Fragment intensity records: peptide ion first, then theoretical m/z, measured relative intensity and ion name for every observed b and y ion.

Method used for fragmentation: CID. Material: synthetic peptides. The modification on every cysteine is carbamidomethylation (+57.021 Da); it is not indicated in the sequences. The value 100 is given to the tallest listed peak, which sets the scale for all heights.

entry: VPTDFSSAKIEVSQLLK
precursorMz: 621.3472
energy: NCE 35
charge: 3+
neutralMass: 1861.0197
moz: [197.128, 465.287, 523.779, 529.334, 588.372, 608.369, 651.885, 687.440, 725.419, 782.933, 805.373, 816.483, 833.457, 858.464, 881.983, 929.567, 933.468]
I: [1, 3, 1, 1, 100, 2, 6, 6, 6, 12, 2, 7, 46, 1, 24, 4, 2]
ion: ["b2+", "y8++", "b10++", "y9++", "y5+", "y11++", "y12++", "y6+", "y13++", "y14++", "b8+", "y7+", "y15++", "b16++", "y16++", "y8+", "b9+"]

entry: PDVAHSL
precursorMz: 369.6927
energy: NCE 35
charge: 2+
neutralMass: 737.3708
moz: [110.071, 132.102, 213.087, 214.119, 219.134, 260.629, 304.145, 312.155, 356.193, 383.193, 427.230, 520.251, 526.298, 607.283, 641.325]
I: [2, 7, 47, 4, 44, 30, 100, 16, 12, 5, 20, 47, 67, 6, 43]
ion: ["immonium H", "y1+", "b2+", "y4++", "y2+", "b5++", "b6++", "b3+", "y3+", "b4+", "y4+", "b5+", "y5+", "b6+", "y6+"]

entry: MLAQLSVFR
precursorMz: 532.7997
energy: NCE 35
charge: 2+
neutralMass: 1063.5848
moz: [175.119, 245.132, 254.648, 316.169, 322.187, 375.219, 410.737, 421.256, 444.228, 467.279, 508.288, 557.312, 621.372, 644.344, 743.412, 749.430, 820.468, 890.480, 933.552]
I: [10, 31, 1, 19, 22, 7, 17, 21, 18, 5, 66, 24, 44, 9, 5, 31, 100, 5, 6]
ion: ["y1+", "b2+", "y4++", "b3+", "y2+", "y6++", "y7++", "y3+", "b4+", "y8++", "y4+", "b5+", "y5+", "b6+", "b7+", "y6+", "y7+", "b8+", "y8+"]

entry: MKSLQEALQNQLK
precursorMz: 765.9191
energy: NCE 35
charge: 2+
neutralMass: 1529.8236
moz: [260.197, 347.175, 372.224, 388.255, 407.743, 451.244, 460.259, 472.264, 502.298, 515.273, 536.293, 572.295, 588.317, 592.835, 630.357, 636.351, 692.866, 700.399, 717.360, 743.441, 788.397, 814.478, 901.481, 943.521, 1029.540, 1071.579, 1143.583, 1184.663, 1271.695, 1384.725]
I: [19, 8, 3, 6, 2, 2, 6, 3, 38, 1, 2, 6, 13, 4, 43, 16, 8, 25, 31, 71, 17, 54, 31, 54, 22, 48, 12, 26, 100, 14]
ion: ["y2+", "b3+", "y6++", "y3+", "y7++", "b8++", "b4+", "y8++", "y4+", "b9++", "y9++", "b10++", "b5+", "y10++", "y5+", "y11++", "b12++", "y12++", "b6+", "y6+", "b7+", "y7+", "b8+", "y8+", "b9+", "y9+", "b10+", "y10+", "y11+", "b12+"]

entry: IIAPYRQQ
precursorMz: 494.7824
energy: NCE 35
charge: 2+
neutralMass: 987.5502
moz: [227.175, 298.213, 346.180, 381.698, 395.265, 421.748, 431.236, 438.240, 594.299, 691.352, 762.389, 842.488, 875.473]
I: [61, 47, 15, 79, 2, 2, 4, 14, 2, 91, 100, 2, 1]
ion: ["b2+", "b3+", "y5++", "y6++", "b4+", "b7++", "y3+", "y7++", "y4+", "y5+", "y6+", "b7+", "y7+"]